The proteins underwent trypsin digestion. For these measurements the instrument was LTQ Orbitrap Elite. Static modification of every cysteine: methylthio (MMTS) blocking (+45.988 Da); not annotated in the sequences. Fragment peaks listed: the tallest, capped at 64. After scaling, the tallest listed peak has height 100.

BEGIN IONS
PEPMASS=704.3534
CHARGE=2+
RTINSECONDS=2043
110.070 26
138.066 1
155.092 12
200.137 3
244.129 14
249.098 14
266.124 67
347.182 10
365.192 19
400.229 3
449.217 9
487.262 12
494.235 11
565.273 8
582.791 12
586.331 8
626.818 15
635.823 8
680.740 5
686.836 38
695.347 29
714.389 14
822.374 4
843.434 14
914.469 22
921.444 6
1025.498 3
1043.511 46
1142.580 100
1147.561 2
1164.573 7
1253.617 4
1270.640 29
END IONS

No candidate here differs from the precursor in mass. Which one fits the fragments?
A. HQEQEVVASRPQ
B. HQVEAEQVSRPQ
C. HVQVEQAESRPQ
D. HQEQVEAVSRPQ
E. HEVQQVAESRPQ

Chosen: B (HQVEAEQVSRPQ). The b and y ion matches total 10 for A, 19 for B, 10 for C, 12 for D and 10 for E.

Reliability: high
Fragment annotation:
ion	m/z
y(2)	244.129
y(3)	400.229
y(4)	487.262
y(5)	586.331
y(6)	714.389
y(7)	843.434
y(8)	914.469
y(9)	1043.511
y(10)	1142.580
y(11)	1270.640
y(11)++	635.823
b(2)	266.124
b(3)	365.192
b(4)	494.235
b(5)	565.273
b(7)	822.374
b(8)	921.444
b(10)	1164.573
b(10)++	582.791
y(9)-H2O	1025.498
y(11)-NH3	1253.617
y(11)-H2O++	626.818
b(2)-NH3	249.098
b(3)-H2O	347.182
prec-H2O++	695.347
immonium H	110.070